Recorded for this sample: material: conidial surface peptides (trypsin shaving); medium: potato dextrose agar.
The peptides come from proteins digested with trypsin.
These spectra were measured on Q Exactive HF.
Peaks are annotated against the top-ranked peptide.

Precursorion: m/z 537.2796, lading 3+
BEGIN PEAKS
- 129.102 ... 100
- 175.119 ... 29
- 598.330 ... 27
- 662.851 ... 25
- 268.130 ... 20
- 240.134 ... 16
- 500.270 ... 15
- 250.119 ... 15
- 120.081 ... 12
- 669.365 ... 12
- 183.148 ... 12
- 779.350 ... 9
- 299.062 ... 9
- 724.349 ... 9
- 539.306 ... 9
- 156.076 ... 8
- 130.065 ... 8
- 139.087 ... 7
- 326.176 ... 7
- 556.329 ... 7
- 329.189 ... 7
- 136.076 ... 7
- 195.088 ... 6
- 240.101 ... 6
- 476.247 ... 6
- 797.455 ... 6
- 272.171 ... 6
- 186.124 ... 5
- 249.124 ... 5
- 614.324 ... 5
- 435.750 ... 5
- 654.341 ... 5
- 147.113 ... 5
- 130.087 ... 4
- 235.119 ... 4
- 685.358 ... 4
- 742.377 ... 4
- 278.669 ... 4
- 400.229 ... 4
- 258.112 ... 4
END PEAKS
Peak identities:
y1: 175.119
y2: 272.171
y3: 329.189
b7: 614.324
b8: 685.358
ID: PPPPGPAAPAGAWNGPR
Chance of being right: 0.70
Close rivals: none in contention